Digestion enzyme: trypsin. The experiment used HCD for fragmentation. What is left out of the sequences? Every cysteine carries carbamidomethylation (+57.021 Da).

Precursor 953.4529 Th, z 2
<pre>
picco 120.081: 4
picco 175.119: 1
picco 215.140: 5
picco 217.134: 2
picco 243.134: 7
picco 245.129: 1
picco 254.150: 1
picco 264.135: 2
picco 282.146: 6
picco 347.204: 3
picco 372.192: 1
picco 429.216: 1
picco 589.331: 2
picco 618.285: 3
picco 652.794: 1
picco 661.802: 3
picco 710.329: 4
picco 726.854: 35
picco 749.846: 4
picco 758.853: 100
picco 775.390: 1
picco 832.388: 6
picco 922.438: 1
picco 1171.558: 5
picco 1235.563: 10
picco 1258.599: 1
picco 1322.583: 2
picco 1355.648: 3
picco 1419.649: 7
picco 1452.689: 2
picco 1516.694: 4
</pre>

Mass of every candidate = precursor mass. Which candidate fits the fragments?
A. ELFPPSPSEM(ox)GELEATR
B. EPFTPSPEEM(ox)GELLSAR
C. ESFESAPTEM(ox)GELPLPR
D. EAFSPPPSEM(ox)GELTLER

A; ELFPPSPSEM(ox)GELEATR.

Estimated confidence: almost certain, 99%
Marked peaks:
120.081: immonium F
175.119: y1+
215.140: a2+
217.134: internal FP-CO
243.134: b2+
245.129: internal FP
264.135: internal PPS-H2O
282.146: internal PPS
347.204: y3+
372.192: b3-H2O+
429.216: internal FPPS
589.331: y5+
618.285: y11++
652.794: y12-H2O++
661.802: y12++
710.329: y13++
726.854: y14-CH4SO++
749.846: y14-H2O++
758.853: y14++
775.390: y7+
832.388: y15++
922.438: y8+
1171.558: y11-CH4SO+
1235.563: y11+
1258.599: y12-CH4SO+
1322.583: y12+
1355.648: y13-CH4SO+
1419.649: y13+
1516.694: y14+